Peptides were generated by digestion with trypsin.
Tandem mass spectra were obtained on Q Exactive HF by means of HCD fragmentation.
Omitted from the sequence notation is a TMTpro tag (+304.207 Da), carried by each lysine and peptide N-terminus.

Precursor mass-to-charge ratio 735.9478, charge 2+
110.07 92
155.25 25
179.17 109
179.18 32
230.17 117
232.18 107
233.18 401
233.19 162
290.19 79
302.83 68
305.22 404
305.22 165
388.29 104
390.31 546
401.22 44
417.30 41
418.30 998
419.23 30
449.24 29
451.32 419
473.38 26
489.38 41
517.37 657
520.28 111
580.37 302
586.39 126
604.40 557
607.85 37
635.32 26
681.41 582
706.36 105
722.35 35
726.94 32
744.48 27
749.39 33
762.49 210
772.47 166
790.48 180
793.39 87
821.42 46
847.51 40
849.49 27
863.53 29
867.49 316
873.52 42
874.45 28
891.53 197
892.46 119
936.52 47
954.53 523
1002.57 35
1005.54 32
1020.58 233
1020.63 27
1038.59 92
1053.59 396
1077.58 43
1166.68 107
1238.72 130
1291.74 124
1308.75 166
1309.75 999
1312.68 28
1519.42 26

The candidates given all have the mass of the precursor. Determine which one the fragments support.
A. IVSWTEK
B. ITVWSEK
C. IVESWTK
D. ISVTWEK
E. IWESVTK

IVSWTEK, candidate A.

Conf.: high
Explained peaks: 305.22 is tag ion | 390.31 is a1 | 418.30 is b1 | 451.32 is y1 | 489.38 is a2 | 517.37 is b2 | 580.37 is y2 | 586.39 is b3-18 | 604.40 is b3 | 681.41 is y3 | 726.94 is precursor-18^2 | 762.49 is a4 | 772.47 is b4-18 | 790.48 is b4 | 849.49 is y4-18 | 863.53 is a5 | 867.49 is y4 | 873.52 is b5-18 | 891.53 is b5 | 936.52 is y5-18 | 954.53 is y5 | 1002.57 is b6-18 | 1020.58 is b6 | 1053.59 is y6